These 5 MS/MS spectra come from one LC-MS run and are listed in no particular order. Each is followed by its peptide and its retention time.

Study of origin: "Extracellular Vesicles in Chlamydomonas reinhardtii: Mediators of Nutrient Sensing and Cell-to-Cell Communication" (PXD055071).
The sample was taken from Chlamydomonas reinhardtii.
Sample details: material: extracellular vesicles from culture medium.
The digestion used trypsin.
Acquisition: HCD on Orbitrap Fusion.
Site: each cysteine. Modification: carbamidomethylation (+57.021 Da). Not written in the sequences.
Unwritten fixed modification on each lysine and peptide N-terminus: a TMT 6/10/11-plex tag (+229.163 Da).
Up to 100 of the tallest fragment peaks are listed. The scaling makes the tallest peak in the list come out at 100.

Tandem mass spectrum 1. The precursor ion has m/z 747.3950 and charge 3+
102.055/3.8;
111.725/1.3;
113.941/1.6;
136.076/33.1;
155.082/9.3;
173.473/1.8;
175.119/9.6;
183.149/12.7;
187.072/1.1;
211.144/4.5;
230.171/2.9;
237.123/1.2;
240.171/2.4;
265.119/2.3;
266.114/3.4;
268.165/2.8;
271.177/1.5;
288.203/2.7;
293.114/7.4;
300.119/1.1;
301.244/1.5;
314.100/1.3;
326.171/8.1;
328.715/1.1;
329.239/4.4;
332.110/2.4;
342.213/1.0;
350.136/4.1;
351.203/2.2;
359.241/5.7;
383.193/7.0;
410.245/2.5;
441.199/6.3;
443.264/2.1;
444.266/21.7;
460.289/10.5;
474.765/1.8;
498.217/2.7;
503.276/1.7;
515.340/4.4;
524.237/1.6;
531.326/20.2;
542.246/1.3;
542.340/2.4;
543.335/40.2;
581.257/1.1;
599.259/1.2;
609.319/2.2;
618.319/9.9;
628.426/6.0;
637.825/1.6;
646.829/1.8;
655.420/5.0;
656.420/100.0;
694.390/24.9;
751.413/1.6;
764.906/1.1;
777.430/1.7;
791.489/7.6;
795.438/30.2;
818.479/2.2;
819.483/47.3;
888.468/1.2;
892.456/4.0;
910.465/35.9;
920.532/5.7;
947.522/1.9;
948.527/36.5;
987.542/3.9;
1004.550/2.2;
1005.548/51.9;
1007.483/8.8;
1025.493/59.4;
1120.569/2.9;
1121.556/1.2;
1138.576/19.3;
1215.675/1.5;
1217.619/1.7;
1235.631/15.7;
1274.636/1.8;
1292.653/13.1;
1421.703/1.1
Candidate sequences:
1. VDVLYEGPLDDTYATAIR - near certain, 99%
Interpreted peaks: y1 (175.119) | y2 (288.203) | y3 (359.241) | y4 (460.289) | y5 (531.326) | y6 (694.390) | y7 (795.438) | y8 (910.465) | y9 (1025.493) | y10 (1138.576) | y11 (1235.631) | y11++ (618.319) | y12 (1292.653) | y12++ (646.829) | y13 (1421.703) | b1 (329.239) | b2 (444.266) | b3 (543.335) | b4 (656.420) | b5 (819.483) | b6 (948.527) | b7 (1005.548) | b9 (1215.675) | y2-NH3 (271.177) | y3-NH3 (342.213) | y4-NH3 (443.264) | y7-H2O (777.430) | y8-H2O (892.456) | y9-H2O (1007.483) | y10-H2O (1120.569) | y10-NH3 (1121.556) | y11-H2O (1217.619) | y11-H2O++ (609.319) | y12-H2O (1274.636) | y12-H2O++ (637.825) | b7-H2O (987.542) | a1 (301.244) | a3 (515.340) | a4 (628.426) | a5 (791.489) | a6 (920.532) | int. GP (155.082) | int. PL-CO (183.149) | int. EG (187.072) | int. PL (211.144) | int. TY-CO (237.123) | int. TY (265.119) | int. GPL (268.165) | int. YE (293.114) | int. DDT-H2O (314.100) | int. PLD (326.171) | int. DDT (332.110) | int. YEG (350.136) | int. GPLD (383.193) | int. PLDD (441.199) | int. PLDDT (542.246) | immonium E (102.055) | immonium Y (136.076) | tag ion (230.171)
tR = 32.3 min

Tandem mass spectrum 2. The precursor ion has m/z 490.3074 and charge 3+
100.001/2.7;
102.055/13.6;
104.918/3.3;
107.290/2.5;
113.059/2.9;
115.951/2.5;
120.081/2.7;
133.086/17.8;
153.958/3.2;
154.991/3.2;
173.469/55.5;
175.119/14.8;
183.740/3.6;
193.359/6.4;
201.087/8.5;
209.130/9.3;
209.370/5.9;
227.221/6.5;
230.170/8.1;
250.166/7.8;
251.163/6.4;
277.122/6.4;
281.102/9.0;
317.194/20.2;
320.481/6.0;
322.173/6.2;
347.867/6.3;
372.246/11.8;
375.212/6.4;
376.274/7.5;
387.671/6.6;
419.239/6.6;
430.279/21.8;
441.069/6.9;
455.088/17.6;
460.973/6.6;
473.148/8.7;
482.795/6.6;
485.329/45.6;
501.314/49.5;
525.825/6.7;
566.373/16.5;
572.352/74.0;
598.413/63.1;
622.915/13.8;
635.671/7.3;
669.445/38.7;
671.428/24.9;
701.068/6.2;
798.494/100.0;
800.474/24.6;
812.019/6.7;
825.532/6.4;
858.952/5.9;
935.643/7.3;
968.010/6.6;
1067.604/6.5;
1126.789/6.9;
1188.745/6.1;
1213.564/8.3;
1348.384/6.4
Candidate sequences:
1. AALLAEVAALAAR - near certain, 99%
Interpreted peaks: y1 (175.119) | y3 (317.194) | y4 (430.279) | y5 (501.314) | y5++ (251.163) | y6 (572.352) | y7 (671.428) | y8 (800.474) | b2 (372.246) | b3 (485.329) | b4 (598.413) | b5 (669.445) | b6 (798.494) | int. AE (201.087) | immonium E (102.055) | tag ion (230.170)
tR = 37.7 min

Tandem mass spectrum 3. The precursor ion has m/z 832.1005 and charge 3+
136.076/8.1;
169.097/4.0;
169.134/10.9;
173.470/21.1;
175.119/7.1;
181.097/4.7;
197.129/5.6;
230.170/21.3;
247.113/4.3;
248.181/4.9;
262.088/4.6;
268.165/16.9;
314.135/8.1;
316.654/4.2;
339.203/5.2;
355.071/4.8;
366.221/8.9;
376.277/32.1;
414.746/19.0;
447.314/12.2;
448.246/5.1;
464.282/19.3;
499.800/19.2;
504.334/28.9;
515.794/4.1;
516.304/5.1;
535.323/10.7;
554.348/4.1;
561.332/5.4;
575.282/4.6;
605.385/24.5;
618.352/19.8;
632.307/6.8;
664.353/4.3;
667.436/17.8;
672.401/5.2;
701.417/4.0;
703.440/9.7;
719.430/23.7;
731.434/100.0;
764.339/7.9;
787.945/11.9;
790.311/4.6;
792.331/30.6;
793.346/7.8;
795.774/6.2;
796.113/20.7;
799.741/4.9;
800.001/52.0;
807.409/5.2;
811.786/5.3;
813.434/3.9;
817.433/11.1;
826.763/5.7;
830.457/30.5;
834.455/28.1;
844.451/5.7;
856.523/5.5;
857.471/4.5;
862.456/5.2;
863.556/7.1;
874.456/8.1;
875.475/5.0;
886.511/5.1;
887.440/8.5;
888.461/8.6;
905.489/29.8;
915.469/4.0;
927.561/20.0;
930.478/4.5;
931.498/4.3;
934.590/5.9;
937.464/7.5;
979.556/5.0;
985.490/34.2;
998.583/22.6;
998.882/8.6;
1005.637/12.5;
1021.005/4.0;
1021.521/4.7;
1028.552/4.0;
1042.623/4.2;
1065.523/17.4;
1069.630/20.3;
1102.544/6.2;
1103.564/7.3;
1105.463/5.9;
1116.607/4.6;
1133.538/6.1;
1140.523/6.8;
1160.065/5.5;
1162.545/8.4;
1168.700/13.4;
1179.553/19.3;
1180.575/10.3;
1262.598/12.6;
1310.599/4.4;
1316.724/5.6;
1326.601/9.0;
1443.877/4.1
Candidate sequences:
1. M(ox)ALGLPVAAVM(ox)NCADNTGAK - near certain, 99%
Interpreted peaks: y1 (376.277) | y2 (447.314) | y3 (504.334) | y4 (605.385) | y5 (719.430) | y6 (834.455) | y7 (905.489) | y8 (1065.523) | y9 (1179.553) | y10 (1326.601) | b2 (448.246) | b3 (561.332) | b4 (618.352) | b5 (731.434) | b7 (927.561) | b8 (998.583) | b9 (1069.630) | b10 (1168.700) | y5-H2O (701.417) | y6-NH3 (817.433) | y7-NH3 (888.461) | y9-NH3 (1162.545) | y10-CH4SO (1262.598) | y16-NH3++ (930.478) | b4-CH4SO (554.348) | b5-CH4SO (667.436) | b7-CH4SO (863.556) | b8-CH4SO (934.590) | b9-CH4SO (1005.637) | a5 (703.440) | int. GLP (268.165) | int. PVAA (339.203) | tag ion (230.170)
tR = 26.7 min

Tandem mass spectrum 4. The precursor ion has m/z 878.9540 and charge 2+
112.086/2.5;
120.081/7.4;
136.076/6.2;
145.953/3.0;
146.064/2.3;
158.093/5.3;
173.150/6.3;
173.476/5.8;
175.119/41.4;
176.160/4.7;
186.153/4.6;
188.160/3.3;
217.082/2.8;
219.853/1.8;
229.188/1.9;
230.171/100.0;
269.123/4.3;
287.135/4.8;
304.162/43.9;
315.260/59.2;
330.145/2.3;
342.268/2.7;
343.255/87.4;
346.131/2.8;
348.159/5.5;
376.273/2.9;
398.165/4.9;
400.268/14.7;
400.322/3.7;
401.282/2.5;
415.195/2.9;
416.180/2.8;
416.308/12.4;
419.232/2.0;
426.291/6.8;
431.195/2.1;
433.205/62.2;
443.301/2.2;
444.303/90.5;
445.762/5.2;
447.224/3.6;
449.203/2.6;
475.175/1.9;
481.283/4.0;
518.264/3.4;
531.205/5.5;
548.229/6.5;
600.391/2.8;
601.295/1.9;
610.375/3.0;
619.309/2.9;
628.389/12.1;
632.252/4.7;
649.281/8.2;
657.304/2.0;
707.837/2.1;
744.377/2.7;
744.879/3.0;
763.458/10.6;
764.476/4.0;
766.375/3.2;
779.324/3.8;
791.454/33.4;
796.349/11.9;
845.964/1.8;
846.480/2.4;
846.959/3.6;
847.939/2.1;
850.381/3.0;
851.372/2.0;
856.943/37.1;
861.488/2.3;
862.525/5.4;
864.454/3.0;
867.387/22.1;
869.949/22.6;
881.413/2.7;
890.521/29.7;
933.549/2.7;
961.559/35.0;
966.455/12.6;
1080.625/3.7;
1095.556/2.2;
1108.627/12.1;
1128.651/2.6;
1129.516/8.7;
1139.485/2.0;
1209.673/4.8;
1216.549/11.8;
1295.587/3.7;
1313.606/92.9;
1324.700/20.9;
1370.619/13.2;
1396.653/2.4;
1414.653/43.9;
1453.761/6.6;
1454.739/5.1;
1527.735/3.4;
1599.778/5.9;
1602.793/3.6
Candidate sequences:
1. ITPSYVAFTDEER - near certain, 99%
Interpreted peaks: y1 (175.119) | y2 (304.162) | y3 (433.205) | y4 (548.229) | y5 (649.281) | y6 (796.349) | y7 (867.387) | y8 (966.455) | y9 (1129.516) | y10 (1216.549) | y11 (1313.606) | y11++ (657.304) | y12 (1414.653) | y12++ (707.837) | b1 (343.255) | b2 (444.303) | b4 (628.389) | b5 (791.454) | b6 (890.521) | b7 (961.559) | b8 (1108.627) | b9 (1209.673) | b10 (1324.700) | y1-NH3 (158.093) | y2-NH3 (287.135) | y3-H2O (415.195) | y3-NH3 (416.180) | y4-NH3 (531.205) | y5-NH3 (632.252) | y6-NH3 (779.324) | y11-H2O (1295.587) | y12-H2O (1396.653) | b2-H2O (426.291) | b4-H2O (610.375) | a1 (315.260) | a2 (416.308) | a4 (600.391) | a5 (763.458) | a6 (862.525) | a8 (1080.625) | prec-H2O++ (869.949) | int. TD (217.082) | int. PSY-H2O (330.145) | int. PSY (348.159) | int. VAFT (419.232) | int. PSYV (447.224) | int. TPSY (449.203) | int. PSYVA (518.264) | immonium R-NH3 (112.086) | immonium F (120.081) | immonium Y (136.076) | tag ion (230.171)
tR = 24.5 min

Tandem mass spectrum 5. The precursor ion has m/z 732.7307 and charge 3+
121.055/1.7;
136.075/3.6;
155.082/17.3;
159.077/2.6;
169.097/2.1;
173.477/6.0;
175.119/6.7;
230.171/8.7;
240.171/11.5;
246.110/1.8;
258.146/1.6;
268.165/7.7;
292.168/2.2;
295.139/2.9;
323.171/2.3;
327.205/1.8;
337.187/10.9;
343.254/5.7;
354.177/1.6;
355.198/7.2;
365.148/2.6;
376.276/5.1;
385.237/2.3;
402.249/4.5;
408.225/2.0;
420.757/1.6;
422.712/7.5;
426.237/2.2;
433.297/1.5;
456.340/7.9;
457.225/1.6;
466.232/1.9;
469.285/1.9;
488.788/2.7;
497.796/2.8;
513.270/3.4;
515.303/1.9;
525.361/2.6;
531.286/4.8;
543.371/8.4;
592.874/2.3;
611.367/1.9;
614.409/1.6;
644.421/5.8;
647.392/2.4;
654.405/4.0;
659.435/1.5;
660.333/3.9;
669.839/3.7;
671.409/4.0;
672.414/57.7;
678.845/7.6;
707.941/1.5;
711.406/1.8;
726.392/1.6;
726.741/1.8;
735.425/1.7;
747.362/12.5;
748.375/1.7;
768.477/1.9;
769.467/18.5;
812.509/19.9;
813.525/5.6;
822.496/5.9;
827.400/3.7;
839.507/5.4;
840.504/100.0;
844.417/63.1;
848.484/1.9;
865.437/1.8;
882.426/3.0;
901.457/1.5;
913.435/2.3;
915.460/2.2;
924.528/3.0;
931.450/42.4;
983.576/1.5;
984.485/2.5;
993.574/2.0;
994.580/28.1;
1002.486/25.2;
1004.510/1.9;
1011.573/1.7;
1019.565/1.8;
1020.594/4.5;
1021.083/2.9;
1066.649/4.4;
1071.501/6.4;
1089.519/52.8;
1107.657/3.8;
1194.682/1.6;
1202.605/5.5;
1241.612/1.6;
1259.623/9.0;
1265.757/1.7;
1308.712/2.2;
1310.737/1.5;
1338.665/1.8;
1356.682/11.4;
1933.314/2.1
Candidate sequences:
1. LLSEPAPGISASPSEENLR - near certain, 99%
Interpreted peaks: y1 (175.119) | y3 (402.249) | y4 (531.286) | y5 (660.333) | y6 (747.362) | y7 (844.417) | y7++ (422.712) | y8 (931.450) | y8++ (466.232) | y9 (1002.486) | y10 (1089.519) | y11 (1202.605) | y12 (1259.623) | y13 (1356.682) | y13++ (678.845) | b1 (343.254) | b2 (456.340) | b3 (543.371) | b4 (672.414) | b5 (769.467) | b6 (840.504) | b8 (994.580) | b9 (1107.657) | y8-H2O (913.435) | y8-H2O++ (457.225) | y9-H2O (984.485) | y10-H2O (1071.501) | y12-H2O (1241.612) | y13-H2O (1338.665) | y13-H2O++ (669.839) | b3-H2O (525.361) | b4-H2O (654.405) | b6-H2O (822.496) | a4 (644.421) | a6 (812.509) | int. PG (155.082) | int. SA (159.077) | int. PA (169.097) | int. SAS (246.110) | int. GIS (258.146) | int. PGI (268.165) | int. PAPG (323.171) | int. PGIS (355.198) | int. PGISA (426.237) | int. PGISAS (513.270) | tag ion (230.171)
tR = 24.7 min